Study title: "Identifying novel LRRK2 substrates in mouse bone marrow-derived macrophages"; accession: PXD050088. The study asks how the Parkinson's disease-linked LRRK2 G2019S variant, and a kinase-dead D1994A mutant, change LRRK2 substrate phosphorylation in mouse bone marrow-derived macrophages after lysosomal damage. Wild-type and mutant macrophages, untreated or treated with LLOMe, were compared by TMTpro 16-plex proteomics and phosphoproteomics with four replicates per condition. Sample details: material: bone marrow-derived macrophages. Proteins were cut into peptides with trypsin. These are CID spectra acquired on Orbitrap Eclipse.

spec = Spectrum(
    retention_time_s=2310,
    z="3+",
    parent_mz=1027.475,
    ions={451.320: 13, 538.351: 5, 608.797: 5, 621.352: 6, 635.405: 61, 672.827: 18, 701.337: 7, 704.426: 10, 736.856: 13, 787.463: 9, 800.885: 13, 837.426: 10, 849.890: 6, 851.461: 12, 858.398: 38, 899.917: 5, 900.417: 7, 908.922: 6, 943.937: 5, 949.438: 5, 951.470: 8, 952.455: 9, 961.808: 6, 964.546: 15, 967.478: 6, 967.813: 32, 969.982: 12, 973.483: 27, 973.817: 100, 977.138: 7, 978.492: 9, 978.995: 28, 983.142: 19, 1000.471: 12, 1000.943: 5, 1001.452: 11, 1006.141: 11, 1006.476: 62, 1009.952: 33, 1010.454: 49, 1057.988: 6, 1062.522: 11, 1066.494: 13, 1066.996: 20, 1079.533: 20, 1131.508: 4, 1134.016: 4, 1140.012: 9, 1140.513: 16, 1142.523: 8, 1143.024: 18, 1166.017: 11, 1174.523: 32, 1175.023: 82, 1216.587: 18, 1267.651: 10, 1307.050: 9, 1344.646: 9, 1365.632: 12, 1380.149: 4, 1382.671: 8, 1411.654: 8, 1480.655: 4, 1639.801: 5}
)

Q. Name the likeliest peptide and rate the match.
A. (tmtpro)-STQSENQHQGAQDTSDLM(ox)S(ph)PSK(tmtpro)
Confidence in the match: firm

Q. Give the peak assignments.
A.
mz,ion
451.32,y(1) +K(tmtpro)
538.35,y(2) +S
635.41,y(3) +P
949.44,y(5) +M(ox)S(ph)
1062.52,y(6) +L
1365.63,y(9) +TSD
1480.66,y(10) +D
1001.45,y(15)^2
621.35,b(3) +(tmtpro)-STQ
837.43,b(5) +SE
951.47,b(6) +N
1079.53,b(7) +Q
1216.59,b(8) +H
608.80,b(8)^2
1344.65,b(9) +Q
672.83,b(9)^2
701.34,b(10)^2 +G
736.86,b(11)^2 +A
800.89,b(12)^2 +Q
858.40,b(13)^2 +D
908.92,b(14)^2 +T
1009.95,b(16)^2 +SD
1066.49,b(17)^2 +L
1140.01,b(18)^2 +M(ox)
704.43,y(4)-H3PO4
851.46,y(5)-H3PO4
964.55,y(6)-H3PO4
1267.65,y(9)-H3PO4
1382.67,y(10)-H3PO4
849.89,b(13)-NH3^2
899.92,b(14)-H2O^2
900.42,b(14)-NH3^2
1000.94,b(16)-H2O^2
1057.99,b(17)-NH3^2
1131.51,b(18)-NH3^2
1174.52,b(19)-H3PO4^2
1307.05,b(21)-NH3^2
1006.14,precursor-CH4SO^3
1010.45,b(16)^2 M+1
1067.00,b(17)^2 M+1
1140.51,b(18)^2 M+1
1175.02,b(19)-H3PO4^2 M+1

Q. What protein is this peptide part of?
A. Integrator complex subunit 10 (Ints10, Q8K2A7), residues 213 to 234.

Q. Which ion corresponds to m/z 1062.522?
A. The annotation at m/z 1062.522 is y(6), which stands for the last 6 residues (LMSPSK), charge 1+.

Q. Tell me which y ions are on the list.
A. y1, y2, y3, y5, y6, y9, y10 and y15.

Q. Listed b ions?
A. b3, b5, b6, b7, b8, b9, b10, b11, b12, b13, b14, b16, b17 and b18.